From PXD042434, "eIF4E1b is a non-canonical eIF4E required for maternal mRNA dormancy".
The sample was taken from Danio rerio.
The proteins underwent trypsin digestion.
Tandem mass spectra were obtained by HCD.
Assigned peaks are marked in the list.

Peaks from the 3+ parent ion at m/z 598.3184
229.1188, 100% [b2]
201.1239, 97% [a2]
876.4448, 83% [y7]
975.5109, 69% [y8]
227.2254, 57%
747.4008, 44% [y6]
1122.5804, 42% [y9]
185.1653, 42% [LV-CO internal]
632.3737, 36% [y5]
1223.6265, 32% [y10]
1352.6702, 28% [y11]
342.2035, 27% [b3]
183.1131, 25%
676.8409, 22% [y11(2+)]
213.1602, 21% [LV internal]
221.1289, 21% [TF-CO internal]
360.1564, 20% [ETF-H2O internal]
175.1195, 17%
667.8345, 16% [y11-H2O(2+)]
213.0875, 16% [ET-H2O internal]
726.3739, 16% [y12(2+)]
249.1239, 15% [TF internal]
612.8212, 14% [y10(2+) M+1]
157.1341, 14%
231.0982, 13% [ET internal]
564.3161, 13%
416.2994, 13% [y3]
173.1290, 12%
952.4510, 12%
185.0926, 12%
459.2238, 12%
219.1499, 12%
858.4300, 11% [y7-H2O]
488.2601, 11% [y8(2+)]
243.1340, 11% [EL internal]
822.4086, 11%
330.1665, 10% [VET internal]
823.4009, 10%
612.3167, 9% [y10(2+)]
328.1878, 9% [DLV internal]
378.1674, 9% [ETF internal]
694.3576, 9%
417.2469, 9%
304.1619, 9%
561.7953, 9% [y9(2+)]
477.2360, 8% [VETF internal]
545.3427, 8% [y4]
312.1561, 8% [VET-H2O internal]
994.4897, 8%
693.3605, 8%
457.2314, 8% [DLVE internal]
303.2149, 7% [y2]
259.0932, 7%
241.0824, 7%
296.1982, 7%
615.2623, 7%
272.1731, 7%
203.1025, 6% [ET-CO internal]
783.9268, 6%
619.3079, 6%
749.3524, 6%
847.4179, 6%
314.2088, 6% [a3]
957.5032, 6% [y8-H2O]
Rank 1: LDLVETFVEDSELRK - 99%
Molecular formula: C79H129N19O28; Matched intensity: 75%; Bonds covered: 12 of 14; Protein match: DNA mismatch repair protein (msh2, Q803R6); Species: Danio rerio; Precursor neutral mass: 1791.933 Da